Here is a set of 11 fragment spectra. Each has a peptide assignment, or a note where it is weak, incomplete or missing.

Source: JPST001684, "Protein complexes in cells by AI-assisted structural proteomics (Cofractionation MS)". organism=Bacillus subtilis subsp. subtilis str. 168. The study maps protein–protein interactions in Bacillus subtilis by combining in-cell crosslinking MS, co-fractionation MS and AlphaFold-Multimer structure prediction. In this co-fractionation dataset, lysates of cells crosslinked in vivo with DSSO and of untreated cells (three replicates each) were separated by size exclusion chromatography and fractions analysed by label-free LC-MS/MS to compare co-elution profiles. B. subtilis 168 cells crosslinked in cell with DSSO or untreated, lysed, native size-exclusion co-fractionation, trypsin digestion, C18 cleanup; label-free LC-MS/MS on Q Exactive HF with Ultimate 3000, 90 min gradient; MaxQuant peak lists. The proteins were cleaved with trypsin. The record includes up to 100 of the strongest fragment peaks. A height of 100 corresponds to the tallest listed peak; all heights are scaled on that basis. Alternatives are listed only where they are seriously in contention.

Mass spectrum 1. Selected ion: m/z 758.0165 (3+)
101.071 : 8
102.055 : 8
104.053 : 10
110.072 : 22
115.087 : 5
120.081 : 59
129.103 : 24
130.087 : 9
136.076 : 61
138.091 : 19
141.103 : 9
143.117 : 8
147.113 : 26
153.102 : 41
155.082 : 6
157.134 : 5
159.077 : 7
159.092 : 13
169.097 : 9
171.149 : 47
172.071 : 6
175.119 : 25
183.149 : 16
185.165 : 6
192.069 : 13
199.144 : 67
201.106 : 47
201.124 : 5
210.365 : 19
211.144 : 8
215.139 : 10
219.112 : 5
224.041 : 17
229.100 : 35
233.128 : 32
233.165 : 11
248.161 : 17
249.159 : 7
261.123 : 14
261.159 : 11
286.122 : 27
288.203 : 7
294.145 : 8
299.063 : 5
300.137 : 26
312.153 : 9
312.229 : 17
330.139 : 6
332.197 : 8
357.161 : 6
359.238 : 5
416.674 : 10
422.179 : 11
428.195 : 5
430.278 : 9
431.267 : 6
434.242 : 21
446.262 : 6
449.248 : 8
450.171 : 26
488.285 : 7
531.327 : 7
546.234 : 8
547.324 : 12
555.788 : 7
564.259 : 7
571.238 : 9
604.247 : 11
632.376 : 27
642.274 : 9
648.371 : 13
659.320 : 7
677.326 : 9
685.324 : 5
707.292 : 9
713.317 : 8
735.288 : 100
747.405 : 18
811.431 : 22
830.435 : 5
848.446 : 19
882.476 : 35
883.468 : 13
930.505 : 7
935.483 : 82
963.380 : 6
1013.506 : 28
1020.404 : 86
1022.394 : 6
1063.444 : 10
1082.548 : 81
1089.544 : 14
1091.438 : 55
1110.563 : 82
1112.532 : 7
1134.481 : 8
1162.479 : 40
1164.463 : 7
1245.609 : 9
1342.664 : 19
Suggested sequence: not identified
Precursor neutral mass: 2271.028 Da

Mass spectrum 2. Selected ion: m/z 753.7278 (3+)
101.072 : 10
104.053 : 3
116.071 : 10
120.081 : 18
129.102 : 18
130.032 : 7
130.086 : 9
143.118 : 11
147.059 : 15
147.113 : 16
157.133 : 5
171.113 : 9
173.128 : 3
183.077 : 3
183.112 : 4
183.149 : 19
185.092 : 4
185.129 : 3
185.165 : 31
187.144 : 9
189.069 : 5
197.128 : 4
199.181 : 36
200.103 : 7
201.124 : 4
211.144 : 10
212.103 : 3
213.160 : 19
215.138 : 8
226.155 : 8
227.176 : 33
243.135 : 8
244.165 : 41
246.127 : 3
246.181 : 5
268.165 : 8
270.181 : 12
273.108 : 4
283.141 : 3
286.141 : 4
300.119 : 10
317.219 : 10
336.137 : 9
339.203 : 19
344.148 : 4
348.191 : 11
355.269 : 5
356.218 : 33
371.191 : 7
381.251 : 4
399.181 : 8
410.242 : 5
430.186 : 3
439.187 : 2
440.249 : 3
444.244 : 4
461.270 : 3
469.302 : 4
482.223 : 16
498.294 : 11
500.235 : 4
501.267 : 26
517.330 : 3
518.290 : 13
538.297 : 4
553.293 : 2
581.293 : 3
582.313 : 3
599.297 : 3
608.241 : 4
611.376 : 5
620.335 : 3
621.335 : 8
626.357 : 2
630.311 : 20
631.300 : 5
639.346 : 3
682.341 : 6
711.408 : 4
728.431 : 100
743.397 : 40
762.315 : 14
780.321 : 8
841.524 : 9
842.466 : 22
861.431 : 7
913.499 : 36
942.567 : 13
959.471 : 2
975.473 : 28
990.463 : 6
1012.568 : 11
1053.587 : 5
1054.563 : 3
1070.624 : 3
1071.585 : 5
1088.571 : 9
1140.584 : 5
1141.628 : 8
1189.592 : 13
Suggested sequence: MGFE[Methyl]EATPIQAQTIPLGLSNK
Certainty: 0.45
Other possibilities: MGFEE[Methyl]ATPIQAQTIPLGLSNK (confidence 0.45)
The doubt is over which residue is modified.
Precursor neutral mass: 2258.162 Da
Fragment assignments for the first candidate:
* 147.113 = y1+
* 348.191 = y3+
* 461.270 = y4+
* 518.290 = y5+
* 728.431 = y7+
* 841.524 = y8+
* 942.567 = y9+
* 1070.624 = y10+
* 189.069 = b2+
* 336.137 = b3+
* 608.241 = b5+
* 780.321 = b7+
* 990.463 = b9+
* 129.102 = y1-H2O+
* 130.086 = y1-NH3+
* 444.244 = y4-NH3+
* 501.267 = y5-NH3+
* 711.408 = y7-NH3+
* 1053.587 = y10-NH3+
* 626.357 = y12-H2O++
* 762.315 = b7-H2O+
* 268.165 = internal PLG
* 339.203 = internal PIQ
* 344.148 = internal E[Methyl]EA
* 381.251 = internal IPLG
* 410.242 = internal PIQA
* 440.249 = internal TPIQ
* 538.297 = internal PIQAQ
* 639.346 = internal PIQAQT
* 101.072 = imm. Q
* 104.053 = imm. M
* 120.081 = imm. F

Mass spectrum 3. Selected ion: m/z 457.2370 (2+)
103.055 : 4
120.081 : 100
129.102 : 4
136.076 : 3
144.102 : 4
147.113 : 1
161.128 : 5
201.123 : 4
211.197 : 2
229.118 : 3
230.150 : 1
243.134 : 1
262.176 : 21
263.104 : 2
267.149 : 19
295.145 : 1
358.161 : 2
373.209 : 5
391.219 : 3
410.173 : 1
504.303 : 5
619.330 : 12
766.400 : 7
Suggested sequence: FFDIE[Methyl]TK
Certainty: 0.75
Other possibilities: nothing close
Precursor neutral mass: 912.459 Da
Fragment assignments:
* 147.113 = y1+
* 391.219 = y3+
* 504.303 = y4+
* 619.330 = y5+
* 766.400 = y6+
* 295.145 = b2+
* 410.173 = b3+
* 129.102 = y1-H2O+
* 230.150 = y2-H2O+
* 373.209 = y3-H2O+
* 267.149 = a2+
* 201.123 = internal DI-CO
* 229.118 = internal DI
* 263.104 = internal FD
* 120.081 = imm. F

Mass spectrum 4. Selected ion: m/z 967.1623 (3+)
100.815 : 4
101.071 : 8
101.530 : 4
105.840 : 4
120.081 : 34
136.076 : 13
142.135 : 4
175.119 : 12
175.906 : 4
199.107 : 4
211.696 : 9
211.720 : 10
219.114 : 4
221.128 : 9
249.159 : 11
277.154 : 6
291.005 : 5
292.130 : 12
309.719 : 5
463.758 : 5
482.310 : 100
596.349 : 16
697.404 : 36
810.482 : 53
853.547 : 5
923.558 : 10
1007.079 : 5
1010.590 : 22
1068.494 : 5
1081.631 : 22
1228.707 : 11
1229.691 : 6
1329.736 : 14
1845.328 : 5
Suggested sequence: IYQSDLFSNVDSAQTFASILTNPPIR with an M+2 precursor
Certainty: 0.90
Other possibilities: nothing close
Calculated monoisotopic mass: 2896.4607 Da | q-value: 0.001 | Precursor neutral mass: 2898.465 Da (M+2 peak) | Order taken from the database: I1-Y2, Q3-N9, V10-Q14, P23-I25
Fragment assignments:
* 175.119 = y1+
* 482.310 = y4+
* 596.349 = y5+
* 697.404 = y6+
* 810.482 = y7+
* 923.558 = y8+
* 1010.590 = y9+
* 1081.631 = y10+
* 1228.707 = y11+
* 1329.736 = y12+
* 277.154 = b2+
* 1068.494 = b9+
* 249.159 = a2+
* 219.114 = internal FA
* 292.130 = internal YQ
* 101.071 = imm. Q
* 120.081 = imm. F
* 136.076 = imm. Y

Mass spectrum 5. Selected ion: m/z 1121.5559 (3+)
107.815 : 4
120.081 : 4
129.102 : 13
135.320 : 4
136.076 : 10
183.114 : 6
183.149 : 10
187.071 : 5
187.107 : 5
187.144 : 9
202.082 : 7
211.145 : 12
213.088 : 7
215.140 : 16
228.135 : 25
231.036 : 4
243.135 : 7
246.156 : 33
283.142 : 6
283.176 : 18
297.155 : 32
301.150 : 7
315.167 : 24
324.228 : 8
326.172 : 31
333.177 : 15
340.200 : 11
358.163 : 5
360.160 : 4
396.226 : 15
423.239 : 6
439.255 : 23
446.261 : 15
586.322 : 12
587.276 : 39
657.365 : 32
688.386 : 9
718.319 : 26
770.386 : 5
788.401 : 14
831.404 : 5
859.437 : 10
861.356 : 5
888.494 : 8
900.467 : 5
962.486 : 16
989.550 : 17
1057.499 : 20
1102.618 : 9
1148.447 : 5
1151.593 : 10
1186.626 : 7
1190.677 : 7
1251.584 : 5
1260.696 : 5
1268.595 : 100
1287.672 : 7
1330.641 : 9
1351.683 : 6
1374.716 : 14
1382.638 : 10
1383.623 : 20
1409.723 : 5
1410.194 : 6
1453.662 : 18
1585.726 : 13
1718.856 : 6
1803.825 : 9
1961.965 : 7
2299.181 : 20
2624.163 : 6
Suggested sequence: INSVMDETTAGPGKPFGEGVN[Deamidated]ASLTSLLELGEK
Certainty: 0.80
Other possibilities: nothing close
Precursor neutral mass: 3361.646 Da
Fragment assignments:
* 333.177 = y3+
* 446.261 = y4+
* 688.386 = y6+
* 888.494 = y8+
* 989.550 = y9+
* 1102.618 = y10+
* 1260.696 = y12+
* 859.437 = y17++
* 1186.626 = y24++
* 1287.672 = y26++
* 1409.723 = y28++
* 228.135 = b2+
* 315.167 = b3+
* 129.102 = y1-H2O+
* 586.322 = y11-H2O++
* 297.155 = b3-H2O+
* 396.226 = b4-H2O+
* 283.142 = internal AGPG
* 283.176 = internal PGK
* 301.150 = internal NSV
* 340.200 = internal GPGK
* 120.081 = imm. F

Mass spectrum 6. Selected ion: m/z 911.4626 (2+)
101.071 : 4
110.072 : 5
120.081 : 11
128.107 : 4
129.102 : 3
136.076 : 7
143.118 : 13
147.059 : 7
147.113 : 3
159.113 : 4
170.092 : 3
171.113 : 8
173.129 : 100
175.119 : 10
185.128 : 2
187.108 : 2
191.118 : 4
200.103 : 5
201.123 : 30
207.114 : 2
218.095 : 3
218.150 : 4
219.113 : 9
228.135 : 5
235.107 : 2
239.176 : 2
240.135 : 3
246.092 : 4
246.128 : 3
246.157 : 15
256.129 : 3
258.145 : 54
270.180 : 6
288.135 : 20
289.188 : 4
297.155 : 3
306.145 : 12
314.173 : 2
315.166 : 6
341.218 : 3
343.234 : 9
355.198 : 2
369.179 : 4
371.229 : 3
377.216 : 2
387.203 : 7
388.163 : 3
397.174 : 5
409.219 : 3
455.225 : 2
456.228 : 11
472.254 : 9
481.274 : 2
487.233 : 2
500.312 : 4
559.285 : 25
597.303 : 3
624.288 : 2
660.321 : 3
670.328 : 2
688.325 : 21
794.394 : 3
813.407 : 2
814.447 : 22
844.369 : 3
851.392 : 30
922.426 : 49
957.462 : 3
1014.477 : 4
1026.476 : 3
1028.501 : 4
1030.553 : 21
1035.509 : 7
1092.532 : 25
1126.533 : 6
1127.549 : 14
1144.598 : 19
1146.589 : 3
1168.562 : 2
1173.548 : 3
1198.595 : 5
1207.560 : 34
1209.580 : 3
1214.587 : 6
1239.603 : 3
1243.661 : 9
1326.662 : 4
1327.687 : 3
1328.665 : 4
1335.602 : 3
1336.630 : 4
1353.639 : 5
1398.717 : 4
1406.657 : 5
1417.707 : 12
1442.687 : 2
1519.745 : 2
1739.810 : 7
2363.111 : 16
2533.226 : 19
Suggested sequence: FASVC[+71.0371]VNPTW[+15.9949]VELAAK
Certainty: 0.35
Other possibilities: FASVC[+71.0371]VNP[+15.9949]TWVELAAK (confidence 0.05)
The doubt is over which residue is modified.
Precursor neutral mass: 1820.911 Da
Fragment assignments for the first candidate:
* 147.113 = y1+
* 218.150 = y2+
* 289.188 = y3+
* 1030.553 = y9+
* 1144.598 = y10+
* 1243.661 = y11+
* 1417.707 = y12+
* 219.113 = b2+
* 306.145 = b3+
* 129.102 = y1-H2O+
* 201.123 = y2-NH3+
* 814.447 = y7-H2O+
* 288.135 = b3-H2O+
* 387.203 = b4-H2O+
* 660.321 = b6-H2O+
* 191.118 = a2+
* 240.135 = internal ASV-H2O
* 258.145 = internal ASV
* 314.173 = internal ELA
* 388.163 = internal C[+71.0371]VN
* 487.233 = internal VC[+71.0371]VN
* 120.081 = imm. F

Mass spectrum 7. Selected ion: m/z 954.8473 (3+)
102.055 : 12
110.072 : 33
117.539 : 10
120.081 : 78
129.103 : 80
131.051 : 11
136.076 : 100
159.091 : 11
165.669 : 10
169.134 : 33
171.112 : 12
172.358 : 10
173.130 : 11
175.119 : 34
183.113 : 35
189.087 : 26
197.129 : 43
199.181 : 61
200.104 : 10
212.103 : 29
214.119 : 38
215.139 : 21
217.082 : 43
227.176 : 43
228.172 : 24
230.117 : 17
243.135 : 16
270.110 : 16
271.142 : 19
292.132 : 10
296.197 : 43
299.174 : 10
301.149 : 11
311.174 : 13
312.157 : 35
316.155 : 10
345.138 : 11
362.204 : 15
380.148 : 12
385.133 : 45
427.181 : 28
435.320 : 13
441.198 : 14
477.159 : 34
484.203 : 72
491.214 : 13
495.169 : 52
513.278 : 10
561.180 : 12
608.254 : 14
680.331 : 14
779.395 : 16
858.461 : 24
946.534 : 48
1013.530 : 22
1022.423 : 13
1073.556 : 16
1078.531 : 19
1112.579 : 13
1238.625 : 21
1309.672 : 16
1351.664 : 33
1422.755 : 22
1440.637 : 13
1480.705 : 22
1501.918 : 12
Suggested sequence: not identified
Precursor neutral mass: 2861.520 Da

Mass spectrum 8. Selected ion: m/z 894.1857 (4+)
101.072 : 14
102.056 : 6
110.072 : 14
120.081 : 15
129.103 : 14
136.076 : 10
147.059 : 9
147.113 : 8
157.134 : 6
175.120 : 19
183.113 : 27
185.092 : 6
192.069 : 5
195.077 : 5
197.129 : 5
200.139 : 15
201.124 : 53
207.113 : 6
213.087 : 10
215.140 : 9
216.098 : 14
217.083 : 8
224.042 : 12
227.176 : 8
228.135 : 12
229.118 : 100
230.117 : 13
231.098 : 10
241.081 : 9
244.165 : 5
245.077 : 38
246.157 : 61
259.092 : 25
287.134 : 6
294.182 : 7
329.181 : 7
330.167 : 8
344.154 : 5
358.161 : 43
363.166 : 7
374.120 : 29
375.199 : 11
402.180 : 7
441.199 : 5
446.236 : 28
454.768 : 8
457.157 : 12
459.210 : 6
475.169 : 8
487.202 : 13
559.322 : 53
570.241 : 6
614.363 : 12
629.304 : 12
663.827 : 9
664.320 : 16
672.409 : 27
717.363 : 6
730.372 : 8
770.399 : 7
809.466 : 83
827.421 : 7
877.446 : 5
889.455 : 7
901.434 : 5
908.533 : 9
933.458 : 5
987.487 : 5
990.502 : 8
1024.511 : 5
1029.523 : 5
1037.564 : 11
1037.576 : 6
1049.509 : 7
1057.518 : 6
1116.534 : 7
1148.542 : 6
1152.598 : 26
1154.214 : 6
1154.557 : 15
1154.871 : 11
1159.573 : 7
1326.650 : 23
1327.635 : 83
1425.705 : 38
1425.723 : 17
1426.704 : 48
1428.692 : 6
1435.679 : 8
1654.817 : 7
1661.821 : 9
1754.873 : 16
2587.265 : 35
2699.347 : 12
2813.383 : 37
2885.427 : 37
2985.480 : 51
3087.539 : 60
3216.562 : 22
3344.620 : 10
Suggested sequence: IDEETTANIGRFEGGTQTN[+0.9840]IVC[+71.0371]DEVHILAEAR
Certainty: 0.50
Other possibilities: nothing close
Precursor neutral mass: 3572.714 Da
Fragment assignments:
* 175.120 = y1+
* 246.157 = y2+
* 375.199 = y3+
* 446.236 = y4+
* 559.322 = y5+
* 672.409 = y6+
* 809.466 = y7+
* 908.533 = y8+
* 454.768 = y8++
* 1037.576 = y9+
* 1152.598 = y10+
* 1326.650 = y11+
* 663.827 = y11++
* 1425.723 = y12+
* 827.421 = y14++
* 1754.873 = y15+
* 1049.509 = y19++
* 2587.265 = y23+
* 2885.427 = y26+
* 3087.539 = y28+
* 3216.562 = y29+
* 1154.214 = y31+++
* 229.118 = b2+
* 358.161 = b3+
* 487.202 = b4+
* 933.458 = y16-NH3++
* 570.241 = b5-H2O+
* 201.124 = a2+
* 330.167 = a3+
* 459.210 = a4+
* 200.139 = internal NI-CO
* 213.087 = internal ET-H2O
* 216.098 = internal GGT
* 217.083 = internal TN[+0.9840]
* 227.176 = internal IL
* 228.135 = internal NI
* 231.098 = internal ET
* 241.081 = internal EE-H2O
* 245.077 = internal DE
* 259.092 = internal EE
* 287.134 = internal TAN
* 374.120 = internal DEE
* 475.169 = internal DEET
* 101.072 = imm. Q
* 102.056 = imm. E
* 110.072 = imm. H
* 120.081 = imm. F
* 1154.557 = y31+++ isotope

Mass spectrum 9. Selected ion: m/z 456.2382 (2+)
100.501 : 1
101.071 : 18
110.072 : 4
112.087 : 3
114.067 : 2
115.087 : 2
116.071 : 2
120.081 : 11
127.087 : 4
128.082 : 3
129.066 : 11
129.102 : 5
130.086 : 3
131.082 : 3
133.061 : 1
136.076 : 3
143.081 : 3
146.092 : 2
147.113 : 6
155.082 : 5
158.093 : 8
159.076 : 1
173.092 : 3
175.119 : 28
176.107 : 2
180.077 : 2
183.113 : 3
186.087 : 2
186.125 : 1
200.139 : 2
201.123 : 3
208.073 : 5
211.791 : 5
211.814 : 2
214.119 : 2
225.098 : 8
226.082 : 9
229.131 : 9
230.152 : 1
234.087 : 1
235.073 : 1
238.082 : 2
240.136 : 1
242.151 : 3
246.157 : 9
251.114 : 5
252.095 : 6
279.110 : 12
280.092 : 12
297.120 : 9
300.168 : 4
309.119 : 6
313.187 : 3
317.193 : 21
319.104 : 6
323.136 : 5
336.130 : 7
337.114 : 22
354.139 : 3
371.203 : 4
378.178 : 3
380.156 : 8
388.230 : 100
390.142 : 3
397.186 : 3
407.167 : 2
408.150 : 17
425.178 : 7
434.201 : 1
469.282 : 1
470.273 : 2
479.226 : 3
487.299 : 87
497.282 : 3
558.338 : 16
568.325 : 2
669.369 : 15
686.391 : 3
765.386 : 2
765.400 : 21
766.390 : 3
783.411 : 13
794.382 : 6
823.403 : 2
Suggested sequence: GAN[Ammonia-loss]QAVAAAR
Certainty: 0.70
Other possibilities: nothing close
Precursor neutral mass: 910.462 Da
Fragment assignments:
* 175.119 = y1+
* 246.157 = y2+
* 317.193 = y3+
* 388.230 = y4+
* 487.299 = y5+
* 558.338 = y6+
* 686.391 = y7+
* 783.411 = y8+
* 129.066 = b2+
* 226.082 = b3+
* 354.139 = b4+
* 425.178 = b5+
* 158.093 = y1-NH3+
* 229.131 = y2-NH3+
* 300.168 = y3-NH3+
* 371.203 = y4-NH3+
* 470.273 = y5-NH3+
* 669.369 = y7-NH3+
* 766.390 = y8-NH3+
* 208.073 = b3-H2O+
* 336.130 = b4-H2O+
* 337.114 = b4-NH3+
* 407.167 = b5-H2O+
* 408.150 = b5-NH3+
* 101.071 = a2+
* 397.186 = a5+
* 115.087 = internal AA-CO
* 143.081 = internal AA
* 214.119 = internal AAA
* 242.151 = internal AVA
* 297.120 = internal AN[Ammonia-loss]Q
* 313.187 = internal AVAA
* 112.087 = imm. R-NH3

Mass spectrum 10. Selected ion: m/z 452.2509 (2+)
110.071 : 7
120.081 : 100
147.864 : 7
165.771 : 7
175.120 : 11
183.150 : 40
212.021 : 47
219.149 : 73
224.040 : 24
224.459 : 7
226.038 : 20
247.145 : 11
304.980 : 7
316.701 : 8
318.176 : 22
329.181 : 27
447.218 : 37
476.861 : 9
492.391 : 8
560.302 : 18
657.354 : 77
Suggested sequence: FVPIEE[Methyl]R
Certainty: 0.85
Other possibilities: nothing close
Calculated monoisotopic mass: 902.4862 Da | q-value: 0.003 | Precursor neutral mass: 902.487 Da | Order taken from the database: F1-V2
Fragment assignments:
* 175.120 = y1+
* 318.176 = y2+
* 447.218 = y3+
* 560.302 = y4+
* 657.354 = y5+
* 329.181 = y5++
* 247.145 = b2+
* 219.149 = a2+
* 120.081 = imm. F

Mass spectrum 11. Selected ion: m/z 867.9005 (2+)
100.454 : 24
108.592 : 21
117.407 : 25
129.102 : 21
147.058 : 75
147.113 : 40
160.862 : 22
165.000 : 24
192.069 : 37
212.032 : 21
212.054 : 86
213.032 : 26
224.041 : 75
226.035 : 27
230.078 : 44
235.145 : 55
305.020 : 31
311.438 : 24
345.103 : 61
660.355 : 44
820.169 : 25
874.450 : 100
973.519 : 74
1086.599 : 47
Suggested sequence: DGGDC[+71.0371]ELVDVDEGIVK with an M+1 precursor
Certainty: 0.90
Other possibilities: nothing close
Precursor neutral mass: 1733.786 Da (M+1 peak)
Fragment assignments:
* 147.113 = y1+
* 660.355 = y6+
* 874.450 = y8+
* 973.519 = y9+
* 1086.599 = y10+
* 230.078 = b3+
* 345.103 = b4+
* 129.102 = y1-H2O+